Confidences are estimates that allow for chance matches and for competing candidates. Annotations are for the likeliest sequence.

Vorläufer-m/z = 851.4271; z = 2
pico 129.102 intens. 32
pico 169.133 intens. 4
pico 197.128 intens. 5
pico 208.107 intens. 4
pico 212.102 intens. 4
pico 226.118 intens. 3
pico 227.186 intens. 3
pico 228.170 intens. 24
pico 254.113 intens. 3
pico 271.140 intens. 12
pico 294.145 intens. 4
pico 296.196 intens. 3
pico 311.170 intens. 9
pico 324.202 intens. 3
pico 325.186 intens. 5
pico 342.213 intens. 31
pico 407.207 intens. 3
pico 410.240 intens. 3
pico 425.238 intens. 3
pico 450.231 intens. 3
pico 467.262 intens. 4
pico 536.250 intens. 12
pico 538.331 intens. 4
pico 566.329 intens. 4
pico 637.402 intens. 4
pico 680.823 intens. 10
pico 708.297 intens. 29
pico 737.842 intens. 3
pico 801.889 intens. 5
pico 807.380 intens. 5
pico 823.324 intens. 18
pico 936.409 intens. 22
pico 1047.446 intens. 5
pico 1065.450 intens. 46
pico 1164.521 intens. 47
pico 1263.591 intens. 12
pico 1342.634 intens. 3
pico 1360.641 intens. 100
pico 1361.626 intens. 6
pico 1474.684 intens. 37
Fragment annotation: PV-CO internal 169.133, PV internal 197.128, NP internal 212.102, b(2) 228.170, PVV internal 296.196, NPV internal 311.170, b(3)-H2O 324.202, b(3)-NH3 325.186, b(3) 342.213, y(3) 407.207, NPVV internal 410.240, PVVE internal 425.238, y(4) 536.250, b(5) 538.331, b(6) 637.402, y(12)²⁺ 680.823, y(6) 708.297, y(13)²⁺ 737.842, y(14)²⁺ 801.889, y(7) 823.324, y(8) 936.409, y(9)-H2O 1047.446, y(9) 1065.450, y(10) 1164.521, y(11) 1263.591, y(12)-H2O 1342.634, y(12) 1360.641, y(13) 1474.684
Likeliest peptide: VKNPVVELDGDEMTR, probability 99%
Molecular formula: C71H120N20O26S
Theoretical neutral mass: 1700.8403 Da
Intensity explained: 85%
Backbone bonds with an ion: 11 of 14
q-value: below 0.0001
Protein: Isocitrate dehydrogenase [NADP] (SMACR_06282, A0A8S8ZWI8)
Neutral mass: 1700.840 Da
Order not fixed by the main ion series: G10-D11, M13-R15

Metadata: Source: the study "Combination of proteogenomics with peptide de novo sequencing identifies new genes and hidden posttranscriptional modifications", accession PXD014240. Taxonomy: Sordaria macrospora. The peptides come from proteins digested with trypsin.